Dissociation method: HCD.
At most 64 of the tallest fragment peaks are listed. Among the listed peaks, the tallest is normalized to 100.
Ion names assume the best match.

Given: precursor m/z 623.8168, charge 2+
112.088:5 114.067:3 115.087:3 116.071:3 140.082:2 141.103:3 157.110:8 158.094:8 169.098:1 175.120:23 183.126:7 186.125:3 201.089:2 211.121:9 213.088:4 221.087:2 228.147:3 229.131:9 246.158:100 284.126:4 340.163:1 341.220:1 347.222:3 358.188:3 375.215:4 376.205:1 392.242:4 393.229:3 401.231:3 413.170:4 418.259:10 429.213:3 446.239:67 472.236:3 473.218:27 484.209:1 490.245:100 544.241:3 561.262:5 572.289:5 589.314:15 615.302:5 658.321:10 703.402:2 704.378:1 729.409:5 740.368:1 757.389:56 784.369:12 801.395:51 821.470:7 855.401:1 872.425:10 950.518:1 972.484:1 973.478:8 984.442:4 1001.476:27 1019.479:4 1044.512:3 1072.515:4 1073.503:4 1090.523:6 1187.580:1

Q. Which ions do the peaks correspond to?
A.
m/z 112.088: immonium R-NH3
m/z 157.110: y1-H2O
m/z 158.094: y1-NH3
m/z 175.120: y1
m/z 201.089: internal AE
m/z 211.121: b2-NH3
m/z 213.088: internal PD
m/z 228.147: b2
m/z 229.131: y2-NH3
m/z 246.158: y2
m/z 284.126: internal PDA
m/z 347.222: a3
m/z 358.188: b3-NH3
m/z 375.215: b3
m/z 413.170: internal PDAE
m/z 429.213: y4-NH3
m/z 446.239: y4
m/z 472.236: b4-H2O
m/z 473.218: b4-NH3
m/z 484.209: internal PDAEA
m/z 490.245: b4
m/z 544.241: y5-NH3
m/z 561.262: y5
m/z 572.289: b5-NH3
m/z 589.314: b5
m/z 615.302: precursor-NH3^2
m/z 658.321: y6
m/z 740.368: y7-NH3
m/z 757.389: y7
m/z 784.369: b7-NH3
m/z 801.395: b7
m/z 855.401: b8-NH3
m/z 872.425: b8
m/z 973.478: a9
m/z 984.442: b9-NH3
m/z 1001.476: b9
m/z 1019.479: y9
m/z 1044.512: a10
m/z 1072.515: b10
m/z 1073.503: y10-NH3
m/z 1090.523: y10

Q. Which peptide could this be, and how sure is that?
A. RAFDVPDAEAR [high]